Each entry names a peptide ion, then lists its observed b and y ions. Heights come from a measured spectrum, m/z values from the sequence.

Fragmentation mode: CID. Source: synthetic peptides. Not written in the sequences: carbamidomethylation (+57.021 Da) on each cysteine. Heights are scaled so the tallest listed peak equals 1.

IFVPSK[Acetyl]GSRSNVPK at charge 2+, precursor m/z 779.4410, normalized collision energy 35
244.166[0.14] "y(2)",
261.160[0.10] "b(2)",
343.234[0.01] "y(3)",
360.228[0.03] "b(3)",
457.281[0.01] "b(4)",
507.790[0.01] "b(9)^2+",
544.313[0.03] "b(5)",
551.306[0.02] "b(10)^2+",
599.831[1.00] "y(11)^2+",
608.328[0.08] "b(11)^2+",
649.365[0.31] "y(12)^2+",
657.862[0.06] "b(12)^2+",
700.410[0.04] "y(6)",
706.388[0.03] "b(13)^2+",
714.419[0.05] "b(6)",
722.899[0.08] "y(13)^2+",
787.442[0.01] "y(7)",
844.464[0.11] "y(8)",
858.472[0.01] "b(8)",
1014.573[0.05] "b(9)",
1101.601[0.04] "y(10)",
1198.654[0.58] "y(11)",
1215.648[0.06] "b(11)",
1297.722[0.05] "y(12)",
1314.716[0.87] "b(12)",
1411.769[0.02] "b(13)"

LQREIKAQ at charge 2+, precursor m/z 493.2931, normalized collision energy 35
147.076[0.07] "y(1)",
218.114[0.26] "y(2)",
242.150[0.09] "b(2)",
346.208[0.21] "y(3)",
372.722[0.03] "y(6)^2+",
384.740[0.24] "b(6)^2+",
398.251[0.16] "b(3)",
420.259[1.00] "b(7)^2+",
436.751[0.10] "y(7)^2+",
459.293[0.20] "y(4)",
527.294[0.26] "b(4)",
588.335[0.06] "y(5)",
640.378[0.60] "b(5)",
744.436[0.03] "y(6)",
768.473[0.94] "b(6)",
839.510[0.43] "b(7)"

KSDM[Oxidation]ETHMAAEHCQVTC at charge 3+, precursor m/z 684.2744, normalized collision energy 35
280.096[0.14] "y(2)",
379.165[0.02] "y(3)",
423.177[0.03] "b(7)^2+",
488.697[0.02] "b(8)^2+",
524.215[0.03] "b(9)^2+",
559.734[0.02] "b(10)^2+",
603.739[0.03] "y(10)^2+",
607.239[0.02] "b(5)",
624.255[0.02] "b(11)^2+",
667.254[0.04] "y(5)",
672.268[0.08] "y(11)^2+",
692.785[0.01] "b(12)^2+",
722.792[0.02] "y(12)^2+",
772.800[0.06] "b(13)^2+",
804.313[0.02] "y(6)",
836.829[0.20] "b(14)^2+",
845.346[0.03] "b(7)",
860.831[0.01] "y(14)^2+",
886.363[1.00] "b(15)^2+",
918.344[0.02] "y(15)^2+",
936.887[0.70] "b(16)^2+",
961.860[0.09] "y(16)^2+",
1004.392[0.02] "y(8)",
1075.430[0.02] "y(9)"

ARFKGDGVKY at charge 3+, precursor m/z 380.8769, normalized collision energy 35
182.081[0.26] "y(1)",
228.146[0.07] "b(2)",
252.158[0.06] "b(4)^2+",
280.669[0.04] "b(5)^2+",
310.176[0.08] "y(2)",
338.182[0.39] "b(6)^2+",
366.693[0.02] "b(7)^2+",
375.214[1.00] "b(3)",
409.245[0.01] "y(3)",
416.227[0.09] "b(8)^2+",
457.243[0.06] "y(8)^2+",
466.266[0.18] "y(4)",
480.275[0.71] "b(9)^2+",
503.309[0.15] "b(4)",
560.330[0.02] "b(5)",
581.293[0.03] "y(5)",
638.314[0.05] "y(6)",
675.357[0.06] "b(6)",
732.379[0.01] "b(7)",
831.447[0.13] "b(8)"

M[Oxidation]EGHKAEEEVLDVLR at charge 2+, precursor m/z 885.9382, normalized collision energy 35
277.085[0.01] "b(2)",
288.203[0.05] "y(2)",
334.107[0.02] "b(3)",
387.271[0.30] "y(3)",
471.166[0.12] "b(4)",
502.298[0.11] "y(4)",
599.261[0.18] "b(5)",
615.382[0.13] "y(5)",
650.859[0.10] "y(11)^2+",
670.298[0.05] "b(6)",
692.806[0.01] "b(12)^2+",
714.451[0.16] "y(6)",
719.388[0.17] "y(12)^2+",
742.340[0.02] "b(13)^2+",
747.899[0.49] "y(13)^2+",
799.340[0.10] "b(7)",
812.420[0.05] "y(14)^2+",
843.493[0.17] "y(7)",
928.383[0.05] "b(8)",
972.536[0.23] "y(8)",
1057.426[0.06] "b(9)",
1101.579[0.36] "y(9)",
1156.494[0.05] "b(10)",
1172.616[1.00] "y(10)",
1269.578[0.05] "b(11)",
1300.711[0.32] "y(11)",
1384.605[0.15] "b(12)",
1437.770[0.03] "y(12)",
1483.673[0.02] "b(13)",
1494.791[0.02] "y(13)",
1596.757[0.04] "b(14)"

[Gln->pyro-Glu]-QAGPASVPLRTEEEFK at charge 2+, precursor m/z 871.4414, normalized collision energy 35
294.181[0.15] "y(2)",
337.151[0.11] "b(4)",
408.188[0.20] "b(5)",
423.224[0.04] "y(3)",
495.220[0.04] "b(6)",
552.266[0.09] "y(4)",
574.801[0.07] "y(9)^2+",
624.335[0.04] "y(10)^2+",
667.851[0.05] "y(11)^2+",
681.309[0.03] "y(5)",
724.854[0.01] "b(14)^2+",
751.896[0.06] "y(13)^2+",
780.407[0.08] "y(14)^2+",
782.357[0.06] "y(6)",
938.458[0.06] "y(7)",
960.526[0.08] "b(10)",
1051.542[0.03] "y(8)",
1061.574[0.04] "b(11)",
1148.595[1.00] "y(9)",
1190.616[0.23] "b(12)",
1247.663[0.11] "y(10)",
1319.659[0.23] "b(13)",
1334.695[0.08] "y(11)",
1448.702[0.61] "b(14)",
1595.770[0.20] "b(15)"

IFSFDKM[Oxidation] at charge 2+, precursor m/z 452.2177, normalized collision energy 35
166.053[0.03] "y(1)",
261.160[0.39] "b(2)",
294.148[0.01] "y(2)",
348.192[0.05] "b(3)",
395.676[0.02] "y(6)^2+",
409.175[0.03] "y(3)",
556.244[0.07] "y(4)",
643.276[1.00] "y(5)",
738.382[0.04] "b(6)",
790.344[0.07] "y(6)"